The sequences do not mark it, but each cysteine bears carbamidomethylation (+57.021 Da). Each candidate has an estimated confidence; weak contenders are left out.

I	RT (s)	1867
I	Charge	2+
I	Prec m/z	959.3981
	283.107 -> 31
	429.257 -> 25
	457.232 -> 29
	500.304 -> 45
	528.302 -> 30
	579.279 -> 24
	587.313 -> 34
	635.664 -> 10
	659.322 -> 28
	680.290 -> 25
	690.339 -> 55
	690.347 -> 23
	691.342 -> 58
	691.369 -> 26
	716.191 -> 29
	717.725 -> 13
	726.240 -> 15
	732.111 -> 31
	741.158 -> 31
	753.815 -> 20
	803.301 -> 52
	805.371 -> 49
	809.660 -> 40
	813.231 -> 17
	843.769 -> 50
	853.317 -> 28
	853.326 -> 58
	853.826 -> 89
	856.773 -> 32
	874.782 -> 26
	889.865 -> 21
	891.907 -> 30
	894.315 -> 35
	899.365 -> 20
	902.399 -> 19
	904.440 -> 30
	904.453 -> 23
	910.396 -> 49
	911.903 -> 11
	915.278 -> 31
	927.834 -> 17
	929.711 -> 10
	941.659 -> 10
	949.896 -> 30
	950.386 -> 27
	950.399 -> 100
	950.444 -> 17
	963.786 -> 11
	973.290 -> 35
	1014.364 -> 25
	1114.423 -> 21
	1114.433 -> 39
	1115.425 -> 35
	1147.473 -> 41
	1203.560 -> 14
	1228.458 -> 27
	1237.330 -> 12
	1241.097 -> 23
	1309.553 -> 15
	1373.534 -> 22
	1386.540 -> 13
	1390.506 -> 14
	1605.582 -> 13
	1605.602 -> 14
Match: VITDVY(ph)Y(ph)VDGTEVER (0.99)
Modified residues: phosphorylation on Y6 and phosphorylation on Y7
Calculated monoisotopic mass: 1916.7846 Da
Error: -1.5 ppm
Matched intensity: 28%
Bond coverage: 7 of 14
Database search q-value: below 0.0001
Protein match: TP53-binding protein 1 (TP53BP1, Q12888)
Position in protein: 1253-1267
Organism: Homo sapiens
Order taken from the database: V1-I2, T3-V5, G10-T11, E12-R15
Ions assigned: 690.339 [y6]; 805.371 [y7 +D]; 904.440 [y8 +V]; 1147.473 [y9 +Y(ph)]; 1390.506 [y10 +Y(ph)]; 853.326 [y13^2 +TDV]; 528.302 [b5]; 1014.364 [b7 +Y(ph)Y(ph)]; 1228.458 [b9 +VD]; 1386.540 [b11 +GT]; 950.399 [parent-H2O^2]; 853.826 [y13^2 isotope]

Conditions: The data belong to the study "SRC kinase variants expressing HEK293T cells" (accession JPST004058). Sample origin: Homo sapiens. Recorded for this sample: strain: HEK293T; material: cell lysate; extract: TiO2 phosphopeptide enrichment. Proteolysis: trypsin.